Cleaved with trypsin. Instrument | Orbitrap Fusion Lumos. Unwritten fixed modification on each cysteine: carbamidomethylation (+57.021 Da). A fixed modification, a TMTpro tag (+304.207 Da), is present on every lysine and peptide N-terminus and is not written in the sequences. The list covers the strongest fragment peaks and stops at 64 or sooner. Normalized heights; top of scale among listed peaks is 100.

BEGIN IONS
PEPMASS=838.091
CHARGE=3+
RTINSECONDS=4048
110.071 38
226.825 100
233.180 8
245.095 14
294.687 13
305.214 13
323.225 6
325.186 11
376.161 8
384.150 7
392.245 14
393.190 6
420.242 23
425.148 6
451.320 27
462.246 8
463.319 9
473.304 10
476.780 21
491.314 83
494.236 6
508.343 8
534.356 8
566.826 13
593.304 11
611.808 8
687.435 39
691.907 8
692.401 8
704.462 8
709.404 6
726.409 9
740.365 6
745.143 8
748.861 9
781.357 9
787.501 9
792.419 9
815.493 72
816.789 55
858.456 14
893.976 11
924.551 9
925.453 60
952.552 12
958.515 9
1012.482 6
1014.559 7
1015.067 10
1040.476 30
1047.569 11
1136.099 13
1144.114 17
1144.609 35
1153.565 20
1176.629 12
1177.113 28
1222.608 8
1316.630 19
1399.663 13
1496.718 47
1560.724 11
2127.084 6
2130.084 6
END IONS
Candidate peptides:
1. SVPVQHPM[Oxidation]YIDGQFVTW[Dioxidation]R 80%
2. SVPVQHP[Oxidation]MYIDGQFVTW[Dioxidation]R 5%
Positional isomers that this scan does not fully resolve.
Marked peaks for the leading candidate: 110.071 = imm. H, 245.095 = internal-PM[Oxidation], 305.214 = tag ion, 325.186 = internal-PVQ, 376.161 = y2-NH3, 392.245 = b1, 393.190 = y2, 462.246 = internal-PVQH, 463.319 = a2, 473.304 = b2-H2O, 476.780 = b6^2+, 491.314 = b2, 494.236 = y3, 593.304 = y4, 687.435 = b4, 740.365 = y5, 787.501 = a5, 815.493 = b5, 924.551 = a6, 925.453 = y7, 952.552 = b6, 1040.476 = y8, 1153.565 = y9, 1316.630 = y10, 1399.663 = y11-CH4SO, 1496.718 = y12-CH4SO, 1560.724 = y12